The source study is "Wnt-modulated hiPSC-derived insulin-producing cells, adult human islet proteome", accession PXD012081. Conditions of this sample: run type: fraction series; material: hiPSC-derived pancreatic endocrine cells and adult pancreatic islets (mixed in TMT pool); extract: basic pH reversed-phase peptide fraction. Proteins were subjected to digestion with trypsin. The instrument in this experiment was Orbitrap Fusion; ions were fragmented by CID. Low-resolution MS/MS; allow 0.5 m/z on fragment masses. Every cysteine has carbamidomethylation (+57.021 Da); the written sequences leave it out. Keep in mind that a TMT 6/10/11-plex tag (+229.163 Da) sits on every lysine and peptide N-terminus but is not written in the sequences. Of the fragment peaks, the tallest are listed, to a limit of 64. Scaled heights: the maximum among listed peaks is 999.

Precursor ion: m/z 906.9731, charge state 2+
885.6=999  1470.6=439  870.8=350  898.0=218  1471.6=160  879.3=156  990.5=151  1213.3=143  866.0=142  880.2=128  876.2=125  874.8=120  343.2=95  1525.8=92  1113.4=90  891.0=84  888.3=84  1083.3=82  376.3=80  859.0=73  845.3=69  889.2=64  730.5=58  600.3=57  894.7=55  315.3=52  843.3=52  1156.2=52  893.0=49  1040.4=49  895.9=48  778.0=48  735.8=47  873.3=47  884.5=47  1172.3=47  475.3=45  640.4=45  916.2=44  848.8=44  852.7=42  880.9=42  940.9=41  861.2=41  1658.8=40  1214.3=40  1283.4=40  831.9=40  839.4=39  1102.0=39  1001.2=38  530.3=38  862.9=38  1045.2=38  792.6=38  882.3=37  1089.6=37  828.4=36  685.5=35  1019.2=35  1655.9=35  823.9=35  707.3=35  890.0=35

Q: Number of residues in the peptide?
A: The peptide is 14 residues long.

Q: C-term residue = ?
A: R, that is, arginine.

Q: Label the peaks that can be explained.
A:
530.3  y4
730.5  y6
1213.3  y11
1470.6  y13
735.8  y13 2+
343.2  b1
600.3  b3
1083.3  b8
1525.8  b12
879.3  b6-H2O
315.3  a1
898.0  p-H2O 2+
1214.3  y11 M+1
1471.6  y13 M+1

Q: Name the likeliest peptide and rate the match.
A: LPCPAEGEAELELR
Estimated probability: 0.99

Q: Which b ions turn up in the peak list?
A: b1, b3, b8 and b12.

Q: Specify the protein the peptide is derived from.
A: [F-actin]-monooxygenase MICAL3 (MICAL3, Q7RTP6), residues 1119 to 1132.

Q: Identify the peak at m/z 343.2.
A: The peak at m/z 343.2 is b1: the first residue (L), charge 1+.

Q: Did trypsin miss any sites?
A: It has none.